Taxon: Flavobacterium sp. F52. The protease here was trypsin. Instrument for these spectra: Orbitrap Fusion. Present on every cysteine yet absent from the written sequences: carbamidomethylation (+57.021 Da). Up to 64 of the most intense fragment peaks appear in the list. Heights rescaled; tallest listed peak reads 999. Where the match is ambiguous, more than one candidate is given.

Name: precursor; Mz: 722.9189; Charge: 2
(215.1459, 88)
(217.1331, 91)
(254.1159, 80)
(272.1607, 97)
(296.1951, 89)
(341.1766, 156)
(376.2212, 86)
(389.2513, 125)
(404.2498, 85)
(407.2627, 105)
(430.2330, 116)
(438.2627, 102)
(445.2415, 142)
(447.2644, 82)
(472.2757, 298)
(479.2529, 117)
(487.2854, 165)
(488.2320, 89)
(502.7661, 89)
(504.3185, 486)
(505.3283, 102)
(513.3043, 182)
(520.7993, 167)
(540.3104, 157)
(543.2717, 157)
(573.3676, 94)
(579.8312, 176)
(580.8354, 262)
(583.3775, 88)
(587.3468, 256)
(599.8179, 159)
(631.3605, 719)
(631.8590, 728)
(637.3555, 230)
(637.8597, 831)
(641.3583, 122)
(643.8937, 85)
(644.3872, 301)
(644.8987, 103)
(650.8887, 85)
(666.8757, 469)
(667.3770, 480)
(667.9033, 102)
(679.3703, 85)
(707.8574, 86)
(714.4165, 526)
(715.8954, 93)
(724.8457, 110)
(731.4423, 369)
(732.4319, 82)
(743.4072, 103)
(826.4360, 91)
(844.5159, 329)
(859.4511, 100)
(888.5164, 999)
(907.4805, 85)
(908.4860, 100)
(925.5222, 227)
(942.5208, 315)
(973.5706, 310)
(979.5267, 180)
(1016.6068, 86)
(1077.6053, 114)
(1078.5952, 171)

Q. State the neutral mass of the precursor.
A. 1443.823 Da [(m/z − 1.00728) × 2].

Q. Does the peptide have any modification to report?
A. No, there is none to report.

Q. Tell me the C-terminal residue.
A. Lysine, K.

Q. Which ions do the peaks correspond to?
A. 389.25 y3, 573.37 y5, 731.44 y7, 844.52 y8, 973.57 y9, 487.29 y9 2+, 587.35 y11 2+, 643.89 y12 2+, 272.16 b3, 472.28 b5, 714.42 b7, 341.18 b4-H2O, 641.36 b13-NH3 2+

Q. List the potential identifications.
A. {"SAISLELSAALNKK": "99%"}

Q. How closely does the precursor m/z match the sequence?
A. Since the calculated m/z is 722.9221, the error works out to -4.5 ppm.

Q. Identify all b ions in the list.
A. b3, b5 and b7.

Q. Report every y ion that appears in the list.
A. y3, y5, y7, y8, y9, y11 and y12.